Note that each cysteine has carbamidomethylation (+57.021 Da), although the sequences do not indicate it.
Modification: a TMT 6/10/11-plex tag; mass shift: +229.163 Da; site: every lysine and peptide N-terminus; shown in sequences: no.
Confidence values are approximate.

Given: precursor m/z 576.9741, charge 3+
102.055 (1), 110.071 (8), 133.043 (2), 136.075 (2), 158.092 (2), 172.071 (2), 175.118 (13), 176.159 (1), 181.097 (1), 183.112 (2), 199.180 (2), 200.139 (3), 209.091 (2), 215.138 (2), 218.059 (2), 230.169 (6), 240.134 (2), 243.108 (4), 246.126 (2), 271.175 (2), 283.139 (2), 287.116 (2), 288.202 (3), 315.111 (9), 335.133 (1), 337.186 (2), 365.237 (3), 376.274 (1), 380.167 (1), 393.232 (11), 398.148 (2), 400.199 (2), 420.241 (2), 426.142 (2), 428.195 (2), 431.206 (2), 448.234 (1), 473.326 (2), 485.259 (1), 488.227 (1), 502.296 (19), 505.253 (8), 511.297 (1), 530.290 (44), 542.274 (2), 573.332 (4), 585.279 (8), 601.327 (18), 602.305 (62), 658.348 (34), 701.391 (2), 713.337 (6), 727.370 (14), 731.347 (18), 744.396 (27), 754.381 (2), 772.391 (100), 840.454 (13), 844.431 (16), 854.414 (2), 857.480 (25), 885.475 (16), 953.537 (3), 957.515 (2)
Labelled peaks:
y1 +R: 175.118
y2 +I: 288.202
y3 +C: 448.234
y4 +G: 505.253
y5 +P: 602.305
y6 +E: 731.347
y7 +I: 844.431
y8 +I: 957.515
b1 +Y: 393.232
b2 +H: 530.290
b3 +A: 601.327
b4 +G: 658.348
b5 +N: 772.391
b6 +I: 885.475
y1-17: 158.092
y2-17: 271.175
y3-17: 431.206
y4-17: 488.227
y5-17: 585.279
y6-18: 713.337
b5-18: 754.381
a1: 365.237
a2: 502.296
a3: 573.332
a5: 744.396
a6: 857.480
int GN: 172.071
int GC: 218.059
int AGN: 243.108
int PGC: 315.111
int HAGN: 380.167
int PGCI: 428.195
E immonium: 102.055
H immonium: 110.071
C(cam) immonium: 133.043
Y immonium: 136.075
cleaved tag: 230.169
Peptide: YHAGNIIEPGCIR
Estimated confidence: 0.99
Formula: C73[13C]4H122N21[15N]O21S; Error: +1.4 ppm; Bonds covered: 12 of 12; Species: Nematostella vectensis

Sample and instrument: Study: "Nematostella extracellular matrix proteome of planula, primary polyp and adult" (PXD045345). The origin of the sample is Nematostella vectensis. Sample conditions: material: decellularized mesoglea (extracellular matrix). Proteins were proteolysed with trypsin. Which instrument? Q Exactive.